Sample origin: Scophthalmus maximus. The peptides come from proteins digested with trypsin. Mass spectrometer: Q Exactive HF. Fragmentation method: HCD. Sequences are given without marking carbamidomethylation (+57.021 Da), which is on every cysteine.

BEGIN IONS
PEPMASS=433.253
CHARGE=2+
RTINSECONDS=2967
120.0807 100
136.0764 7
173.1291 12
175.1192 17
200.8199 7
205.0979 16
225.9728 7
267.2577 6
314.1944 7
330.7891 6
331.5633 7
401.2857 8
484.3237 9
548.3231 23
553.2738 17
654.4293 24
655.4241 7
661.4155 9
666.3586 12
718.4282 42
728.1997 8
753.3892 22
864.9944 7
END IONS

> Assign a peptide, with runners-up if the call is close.
1. FGLM(ox)ILR, probability 0.99

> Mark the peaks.
120.08 → F immonium
175.12 → y(1)
205.10 → b(2)
401.29 → y(3)
484.32 → y(4)-CH4SO
548.32 → y(4)
654.43 → y(6)-CH4SO
661.42 → y(5)
718.43 → y(6)

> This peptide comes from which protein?
Putative cytochrome P450 2F2-like (SMAX5B_017802, A0A2U9BX98), residues 127 to 133; the same sequence is also encoded elsewhere (other genes: 1).